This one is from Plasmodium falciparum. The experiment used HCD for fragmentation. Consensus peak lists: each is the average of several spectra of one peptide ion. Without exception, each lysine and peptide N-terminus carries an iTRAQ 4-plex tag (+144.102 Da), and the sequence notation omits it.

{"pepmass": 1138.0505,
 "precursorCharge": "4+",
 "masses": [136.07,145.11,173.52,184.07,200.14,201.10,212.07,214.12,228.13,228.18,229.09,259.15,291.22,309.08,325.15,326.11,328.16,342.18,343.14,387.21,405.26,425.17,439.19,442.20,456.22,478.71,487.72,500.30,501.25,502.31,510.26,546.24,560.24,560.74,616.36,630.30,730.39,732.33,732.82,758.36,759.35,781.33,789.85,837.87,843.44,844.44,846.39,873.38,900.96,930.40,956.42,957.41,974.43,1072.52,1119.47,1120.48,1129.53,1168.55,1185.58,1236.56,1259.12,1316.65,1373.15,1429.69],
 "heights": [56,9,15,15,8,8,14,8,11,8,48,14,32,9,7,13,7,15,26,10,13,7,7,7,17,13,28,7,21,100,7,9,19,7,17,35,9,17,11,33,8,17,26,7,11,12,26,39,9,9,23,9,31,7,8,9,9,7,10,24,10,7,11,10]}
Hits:
  NQNEQDTYVNNNIINNFNNQNVDKNINNNNNNPNK | very high, 99%
Modifications: only the fixed ones | Theoretical neutral mass: 4548.1728 Da | Intensity explained: 70%
Annotation:
y3	502.31
imm. Y	136.07
internal NN	229.09
b6	873.38
b4	630.30
b5	758.36
y1	291.22
b7	974.43
internal NNN	343.14
b9	1236.56
b7-H2O	956.42
b3	501.25
y4	616.36
internal NNNI	456.22
internal NNI	342.18
b1	259.15
y2	405.26
y6	844.44
y21++	1373.15
internal NI	228.13
y12++	843.44
b2	387.21
y22++	1429.69
y19++	1259.12
y18++	1185.58
y13++	900.96
y5	730.39
whole tag	145.11
b8-NH3	1120.48
b7-NH3	957.41
b8-H2O	1119.47
internal VN	214.12
b5 iso1	759.35
internal NI-CO	200.14
internal NN-CO	201.10
internal VNNN	442.20
internal VNN	328.16
y8	1072.52